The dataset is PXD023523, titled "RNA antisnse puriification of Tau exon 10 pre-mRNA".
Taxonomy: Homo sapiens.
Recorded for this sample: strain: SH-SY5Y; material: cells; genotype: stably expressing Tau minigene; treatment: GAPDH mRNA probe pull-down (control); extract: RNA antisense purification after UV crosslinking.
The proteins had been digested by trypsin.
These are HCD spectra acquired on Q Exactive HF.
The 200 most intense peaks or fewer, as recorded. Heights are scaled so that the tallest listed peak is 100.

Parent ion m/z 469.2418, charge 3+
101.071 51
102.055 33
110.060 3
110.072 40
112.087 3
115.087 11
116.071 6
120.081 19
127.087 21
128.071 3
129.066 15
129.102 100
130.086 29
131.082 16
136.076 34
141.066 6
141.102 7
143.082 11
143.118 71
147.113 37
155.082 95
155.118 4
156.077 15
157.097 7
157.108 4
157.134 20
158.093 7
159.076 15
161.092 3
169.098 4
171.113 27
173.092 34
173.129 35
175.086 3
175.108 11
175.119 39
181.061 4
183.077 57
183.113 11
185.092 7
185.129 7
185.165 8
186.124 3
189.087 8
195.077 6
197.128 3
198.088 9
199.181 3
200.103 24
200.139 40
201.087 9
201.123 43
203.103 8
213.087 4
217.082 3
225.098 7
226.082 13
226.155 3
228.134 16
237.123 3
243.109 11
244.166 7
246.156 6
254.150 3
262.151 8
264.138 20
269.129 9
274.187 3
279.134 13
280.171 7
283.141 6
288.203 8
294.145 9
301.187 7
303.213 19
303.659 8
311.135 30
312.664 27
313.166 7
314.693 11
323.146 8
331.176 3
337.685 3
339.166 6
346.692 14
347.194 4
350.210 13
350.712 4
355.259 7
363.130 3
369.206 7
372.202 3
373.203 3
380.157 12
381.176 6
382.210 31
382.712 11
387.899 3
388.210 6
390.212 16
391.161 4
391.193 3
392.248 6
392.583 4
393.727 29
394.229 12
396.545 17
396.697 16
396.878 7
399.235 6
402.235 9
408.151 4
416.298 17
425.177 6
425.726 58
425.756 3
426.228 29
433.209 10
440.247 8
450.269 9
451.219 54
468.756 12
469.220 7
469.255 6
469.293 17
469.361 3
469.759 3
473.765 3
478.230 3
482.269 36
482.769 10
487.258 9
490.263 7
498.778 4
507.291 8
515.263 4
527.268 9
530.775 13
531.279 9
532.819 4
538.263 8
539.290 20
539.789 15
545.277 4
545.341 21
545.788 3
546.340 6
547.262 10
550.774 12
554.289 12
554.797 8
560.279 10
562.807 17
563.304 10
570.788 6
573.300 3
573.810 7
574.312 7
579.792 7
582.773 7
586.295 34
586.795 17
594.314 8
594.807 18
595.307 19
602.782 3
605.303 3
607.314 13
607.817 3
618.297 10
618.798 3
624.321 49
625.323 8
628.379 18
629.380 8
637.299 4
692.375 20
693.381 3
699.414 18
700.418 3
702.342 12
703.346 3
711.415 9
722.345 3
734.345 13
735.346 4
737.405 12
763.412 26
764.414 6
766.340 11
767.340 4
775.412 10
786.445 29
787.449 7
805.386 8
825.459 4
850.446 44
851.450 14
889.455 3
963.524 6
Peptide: EAQNLSAM(ox)EIRK
Confidence: confident, 99%
Close rivals: -
Modified residues: oxidation on M8
Molecular formula: C57H100N18O21S
Calculated mass: 1404.7031 Da
Error: +0.3 ppm
Share of listed intensity explained: 41%
Bonds covered: 11 of 11
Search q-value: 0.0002
Source protein: Isoleucine--tRNA ligase, mitochondrial (IARS2, Q9NSE4)
Residues: 171-182
Organism: Homo sapiens
Order taken from the database: none
Fragment matches: Q immonium (101.071), a1 (102.055), R-NH3 immonium (112.087), y1-H2O (129.102), y1-NH3 (130.086), y1 (147.113), a2 (173.092), b2-H2O (183.077), y3-NH3++ (200.139), b2 (201.087), y2 (303.213), b3-H2O (311.135), y5-CH4SO++ (314.693), y5-H2O++ (337.685), y5++ (346.692), y5++ isotope (347.194), y6-CH4SO++ (350.210), y6-CH4SO++ isotope (350.712), y6-H2O++ (373.203), y6++ (382.210), y6++ isotope (382.712), y7-CH4SO++ (393.727), y7-CH4SO++ isotope (394.229), internal EIR (399.235), y3 (416.298), b4-H2O (425.177), y7++ (425.726), y11+++ (426.228), y8-CH4SO++ (450.269), y8++ (482.269), y8++ isotope (482.769), y9-CH4SO++ (507.291), y9-NH3++ (530.775), y9-NH3++ isotope (531.279), b5-H2O (538.263), y9++ (539.290), y9++ isotope (539.789), y4 (545.341), y4 isotope (546.340), y10-H2O++ (594.314), y10-NH3++ (594.807), y10-NH3++ isotope (595.307), y5-CH4SO (628.379), y5-CH4SO isotope (629.380), y5 (692.375), y5 isotope (693.381), y6-CH4SO (699.414), y6-CH4SO isotope (700.418), y6 (763.412), y6 isotope (764.414), y7-CH4SO (786.445), y7-CH4SO isotope (787.449), y7 (850.446), y7 isotope (851.450), y8 (963.524)